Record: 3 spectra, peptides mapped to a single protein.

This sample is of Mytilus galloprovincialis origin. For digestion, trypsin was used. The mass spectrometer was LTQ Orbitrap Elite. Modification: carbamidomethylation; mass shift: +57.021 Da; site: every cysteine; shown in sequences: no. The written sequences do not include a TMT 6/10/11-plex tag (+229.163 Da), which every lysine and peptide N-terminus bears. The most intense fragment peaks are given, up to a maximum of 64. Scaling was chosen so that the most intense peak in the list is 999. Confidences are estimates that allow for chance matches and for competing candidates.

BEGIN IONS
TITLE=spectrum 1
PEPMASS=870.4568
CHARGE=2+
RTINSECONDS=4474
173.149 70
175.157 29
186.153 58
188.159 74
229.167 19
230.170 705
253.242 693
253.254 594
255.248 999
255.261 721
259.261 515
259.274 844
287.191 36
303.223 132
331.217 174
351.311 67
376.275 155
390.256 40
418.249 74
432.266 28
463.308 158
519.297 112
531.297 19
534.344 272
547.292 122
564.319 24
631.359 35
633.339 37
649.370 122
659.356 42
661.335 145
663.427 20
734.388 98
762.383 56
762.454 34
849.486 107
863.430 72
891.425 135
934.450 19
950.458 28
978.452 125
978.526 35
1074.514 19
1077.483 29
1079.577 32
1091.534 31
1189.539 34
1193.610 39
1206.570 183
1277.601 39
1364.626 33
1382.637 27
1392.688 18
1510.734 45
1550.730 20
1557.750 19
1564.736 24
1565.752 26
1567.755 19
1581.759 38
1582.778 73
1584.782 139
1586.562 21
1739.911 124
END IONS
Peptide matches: {"TSENTESIDASK": "99%"}
Peak identities: 230.170: tag ion | 534.344: y_3 | 1206.570: b_9 | 331.217: b_1 | 463.308: y_2 | 376.275: y_1 | 661.335: b_4 | 891.425: b_6 | 303.223: a_1 | 978.452: b_7 | 1739.911: precursor | 649.370: y_4 | 547.292: b_3 | 519.297: a_3 | 849.486: y_6 | 734.388: a_5 | 418.249: b_2 | 863.430: a_6 | 762.383: b_5 | 390.256: a_2 | 1277.601: b_10 | 1193.610: y_9 | 633.339: a_4 | 978.526: y_7 | 631.359: y_4-H2O | 762.454: y_5 | 1189.539: b_9-NH3 | 1364.626: b_11 | 1079.577: y_8 | 1091.534: b_8 | 950.458: a_7 | 1074.514: b_8-NH3

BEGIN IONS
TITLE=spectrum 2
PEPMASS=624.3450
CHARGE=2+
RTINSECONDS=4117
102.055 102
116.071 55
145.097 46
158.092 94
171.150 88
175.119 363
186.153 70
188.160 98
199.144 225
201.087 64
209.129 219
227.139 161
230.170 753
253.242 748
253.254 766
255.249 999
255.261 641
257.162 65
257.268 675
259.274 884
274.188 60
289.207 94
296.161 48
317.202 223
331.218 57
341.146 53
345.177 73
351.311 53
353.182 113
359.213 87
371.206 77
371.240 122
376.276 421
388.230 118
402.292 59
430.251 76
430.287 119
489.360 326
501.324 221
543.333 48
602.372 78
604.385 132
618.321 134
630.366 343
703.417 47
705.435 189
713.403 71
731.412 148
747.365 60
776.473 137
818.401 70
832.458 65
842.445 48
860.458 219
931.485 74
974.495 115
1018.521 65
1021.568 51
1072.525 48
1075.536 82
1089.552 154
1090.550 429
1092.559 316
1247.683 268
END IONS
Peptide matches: {"SLAETENVR": "99%"}
Peak identities: 230.170: tag ion | 175.119: y_1 | 630.366: b_4 | 1247.683: precursor | 317.202: b_1 | 501.324: b_3 | 860.458: b_6 | 731.412: b_5 | 618.321: y_5 | 430.287: b_2 | 388.230: y_3 | 974.495: b_7 | 102.055: E immonium | 158.092: y_1-NH3 | 289.207: a_1 | 602.372: a_4 | 371.206: y_3-NH3 | 931.485: y_8 | 713.403: b_5-H2O | 818.401: y_7 | 257.162: y_2-NH3 | 832.458: a_6 | 274.188: y_2 | 747.365: y_6 | 402.292: a_2 | 842.445: b_6-H2O | 703.417: a_5

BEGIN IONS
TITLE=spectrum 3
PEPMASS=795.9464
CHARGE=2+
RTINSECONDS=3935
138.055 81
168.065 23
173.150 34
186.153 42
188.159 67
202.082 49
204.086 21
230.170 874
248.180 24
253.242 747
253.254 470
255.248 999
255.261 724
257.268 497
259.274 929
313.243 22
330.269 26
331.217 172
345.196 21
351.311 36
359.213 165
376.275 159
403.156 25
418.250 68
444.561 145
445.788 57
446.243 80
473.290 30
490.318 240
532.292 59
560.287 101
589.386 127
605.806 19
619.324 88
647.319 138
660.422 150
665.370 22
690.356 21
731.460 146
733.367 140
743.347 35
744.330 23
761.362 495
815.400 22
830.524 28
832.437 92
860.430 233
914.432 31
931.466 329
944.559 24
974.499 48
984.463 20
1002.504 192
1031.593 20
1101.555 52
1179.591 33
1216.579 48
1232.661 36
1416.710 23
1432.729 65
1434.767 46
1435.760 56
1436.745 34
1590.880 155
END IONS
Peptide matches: {"ESNSNVAAVNK": "99%"}
Peak identities: 230.170: tag ion | 761.362: b_5 | 931.466: b_7 | 490.318: y_2 | 860.430: b_6 | 1002.504: b_8 | 331.217: a_1 | 359.213: b_1 | 376.275: y_1 | 1590.880: precursor | 660.422: y_4 | 731.460: y_5 | 733.367: a_5 | 647.319: b_4 | 589.386: y_3 | 560.287: b_3 | 832.437: a_6 | 619.324: a_4 | 446.243: b_2 | 418.250: a_2 | 532.292: a_3 | 743.347: b_5-H2O | 914.432: b_7-NH3 | 473.290: y_2-NH3 | 830.524: y_6 | 403.156: int. SNSN | 744.330: b_5-NH3 | 1031.593: y_8

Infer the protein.
GrpE protein homolog (MGAL_10B018564, A0A8B6D5P6).

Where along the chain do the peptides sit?
TSENTESIDASK (53-64), SLAETENVR (95-103), ESNSNVAAVNK (201-211).

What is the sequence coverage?
Sequence coverage is 14% (32 of 231 residues).